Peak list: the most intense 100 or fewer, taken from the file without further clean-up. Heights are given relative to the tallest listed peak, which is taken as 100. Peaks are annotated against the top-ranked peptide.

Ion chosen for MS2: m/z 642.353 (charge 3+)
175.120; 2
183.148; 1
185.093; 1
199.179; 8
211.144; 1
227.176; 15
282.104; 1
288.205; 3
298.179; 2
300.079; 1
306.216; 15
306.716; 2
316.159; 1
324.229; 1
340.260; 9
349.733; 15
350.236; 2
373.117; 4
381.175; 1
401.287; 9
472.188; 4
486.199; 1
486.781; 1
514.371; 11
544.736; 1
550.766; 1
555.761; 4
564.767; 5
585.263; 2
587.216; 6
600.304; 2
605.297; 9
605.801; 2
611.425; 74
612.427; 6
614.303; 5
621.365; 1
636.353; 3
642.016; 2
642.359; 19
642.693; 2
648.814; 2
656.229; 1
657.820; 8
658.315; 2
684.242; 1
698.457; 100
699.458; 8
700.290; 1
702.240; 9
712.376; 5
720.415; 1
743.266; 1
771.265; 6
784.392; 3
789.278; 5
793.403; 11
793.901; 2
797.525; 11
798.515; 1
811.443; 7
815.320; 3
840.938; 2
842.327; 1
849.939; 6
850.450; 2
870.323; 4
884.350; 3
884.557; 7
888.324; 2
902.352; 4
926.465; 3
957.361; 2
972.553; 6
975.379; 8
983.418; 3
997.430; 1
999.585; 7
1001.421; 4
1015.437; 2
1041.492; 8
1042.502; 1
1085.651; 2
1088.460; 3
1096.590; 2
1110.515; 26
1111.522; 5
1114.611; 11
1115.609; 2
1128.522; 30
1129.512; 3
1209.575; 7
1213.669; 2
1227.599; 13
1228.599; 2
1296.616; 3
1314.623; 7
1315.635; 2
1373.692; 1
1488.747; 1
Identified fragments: y1 (175.12) | internal-LP-28 (183.15) | internal-SP (185.09) | a2 (199.18) | internal-LP (211.14) | b2 (227.18) | y2 (288.21) | internal-SPI (298.18) | y5(2+) (306.22) | y5(2+)+i (306.72) | internal-ILP (324.23) | b3 (340.26) | y6(2+) (349.73) | y6(2+)+i (350.24) | internal-PDC[Carbamidomethyl] (373.12) | y3 (401.29) | internal-PDC[Carbamidomethyl]V (472.19) | internal-LPDC[Carbamidomethyl] (486.20) | y4 (514.37) | internal-PDC[Carbamidomethyl]VD (587.22) | y5 (611.43) | y5+i (612.43) | precursor-18(3+) (636.35) | y6 (698.46) | y6+i (699.46) | internal-PDC[Carbamidomethyl]VDD (702.24) | b6 (712.38) | y14-18(2+) (784.39) | y14(2+) (793.40) | y14(2+)+i (793.90) | y7 (797.53) | b7 (811.44) | y15-18(2+) (840.94) | y15(2+) (849.94) | y8 (884.56) | b8 (926.47) | y9 (999.59) | b9 (1041.49) | b9+i (1042.50) | y10-18 (1096.59) | b10-18 (1110.52) | b10-18+i (1111.52) | y10 (1114.61) | y10+i (1115.61) | b10 (1128.52) | b11-18 (1209.58) | y11 (1213.67) | b11 (1227.60) | b11+i (1228.60) | b12-18 (1296.62) | b12 (1314.62) | b12+i (1315.64) | y12 (1373.69) | y13 (1488.75)
Call: LILPDC[Carbamidomethyl]VDDSVSPIILR
Certainty: 99%
Mods: carbamidomethylation on C6
Measured neutral mass: 1924.037 Da
Order not shown by the fragments: none

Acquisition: Cleaved with trypsin. Measured on TripleTOF 5600.